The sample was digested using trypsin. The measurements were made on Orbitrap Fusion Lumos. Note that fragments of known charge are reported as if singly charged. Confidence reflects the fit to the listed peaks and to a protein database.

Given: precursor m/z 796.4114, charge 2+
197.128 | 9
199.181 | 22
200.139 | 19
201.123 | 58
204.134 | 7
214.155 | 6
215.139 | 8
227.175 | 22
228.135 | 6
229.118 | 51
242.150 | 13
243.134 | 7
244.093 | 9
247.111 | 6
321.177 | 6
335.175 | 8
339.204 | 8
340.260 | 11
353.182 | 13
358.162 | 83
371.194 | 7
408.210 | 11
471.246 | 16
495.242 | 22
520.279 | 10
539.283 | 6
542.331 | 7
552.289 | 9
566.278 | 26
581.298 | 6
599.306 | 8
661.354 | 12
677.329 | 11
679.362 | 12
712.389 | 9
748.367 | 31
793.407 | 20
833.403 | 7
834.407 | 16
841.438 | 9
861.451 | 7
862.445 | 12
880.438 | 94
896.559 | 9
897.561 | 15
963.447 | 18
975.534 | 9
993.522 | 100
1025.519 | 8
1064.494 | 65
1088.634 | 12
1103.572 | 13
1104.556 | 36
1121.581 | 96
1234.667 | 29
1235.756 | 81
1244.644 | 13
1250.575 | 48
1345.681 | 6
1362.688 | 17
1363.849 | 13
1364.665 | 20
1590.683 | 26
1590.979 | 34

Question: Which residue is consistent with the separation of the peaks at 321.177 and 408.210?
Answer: The observed gap, 87.033, agrees with the residue mass of serine (S), 87.032.

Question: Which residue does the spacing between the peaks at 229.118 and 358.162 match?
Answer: The separation is 129.044, consistent with glutamate (E) at residue mass 129.043.

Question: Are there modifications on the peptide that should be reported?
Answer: None to report.

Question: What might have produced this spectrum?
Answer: DLEIQLSNIASSSSK
Confidence: confident, 99%

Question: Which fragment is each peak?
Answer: y3+ +SSK (321.177); y4+ +S (408.210); y5+ +S (495.242); y6+ +A (566.278); y7+ +I (679.362); y8+ +N (793.407); y9+ +S (880.438); y10+ +L (993.522); y11+ +Q (1121.581); y12+ +I (1234.667); b2+ +DL (229.118); b3+ +E (358.162); b4+ +I (471.246); b5+ +Q (599.306); b6+ +L (712.389); y7-H2O+ (661.354); y11-H2O+ (1103.572); y11-NH3+ (1104.556); y11-H2O++ (552.289); b5-H2O+ (581.298); a2+ (201.123); internal-NI-CO (200.139); internal-IQ-CO (214.155); internal-LE-CO (215.139); internal-NI (228.135); internal-IQ (242.150); internal-LE (243.134); internal-EIQ-H2O (353.182); internal-EIQ (371.194)

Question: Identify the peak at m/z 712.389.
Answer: The peak at m/z 712.389 comes from b6+, that is, the first 6 residues (DLEIQL), charge 1+.

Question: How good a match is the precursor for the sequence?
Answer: Calculation gives m/z 796.4123, hence an error of -1.2 ppm.